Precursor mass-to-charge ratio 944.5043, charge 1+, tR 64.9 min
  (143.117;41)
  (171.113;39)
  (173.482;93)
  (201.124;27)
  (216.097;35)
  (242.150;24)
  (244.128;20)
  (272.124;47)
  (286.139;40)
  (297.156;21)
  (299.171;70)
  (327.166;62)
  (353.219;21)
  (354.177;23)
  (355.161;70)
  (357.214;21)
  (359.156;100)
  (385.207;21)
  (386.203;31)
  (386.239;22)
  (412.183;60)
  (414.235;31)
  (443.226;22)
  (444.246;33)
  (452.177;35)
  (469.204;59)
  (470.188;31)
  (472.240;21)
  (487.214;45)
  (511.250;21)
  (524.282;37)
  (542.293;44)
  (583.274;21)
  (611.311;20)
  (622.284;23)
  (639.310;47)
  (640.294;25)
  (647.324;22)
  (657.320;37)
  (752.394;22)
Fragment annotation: 143.117 [a2]; 171.113 [b2]; 244.128 [int(SGV)]; 272.124 [int(GVD)]; 286.139 [int(DIG)]; 299.171 [b3]; 359.156 [int(SGVD)]; 385.207 [y4-H2O]; 386.203 [b4]; 443.226 [b5]; 524.282 [b6-H2O]; 542.293 [b6]; 639.310 [b7-H2O]; 640.294 [b7-NH3]; 657.320 [b7]; 752.394 [b8-H2O]
Suggested sequence: GLQSGVDIGV
Estimated confidence: high, 99%
Runners-up: none
Mods: none; Formula: C40H69N11O15; Monoisotopic mass: 943.4975 Da; Mass error: -0.5 ppm; Intensity explained: 43%; Backbone bonds with an ion: 6 of 9; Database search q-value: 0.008

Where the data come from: The sample derives from Homo sapiens. Recorded for this sample: run type: fraction series; strain: SK-N-MC expressing HLA-A*02:01; material: cells; health: Ewing sarcoma; treatment: untreated; extract: HLA class I peptides (bb7.2 immunoprecipitation); fraction: 8. The peptides were not produced by a protease digestion step. Source instrument: Orbitrap Fusion.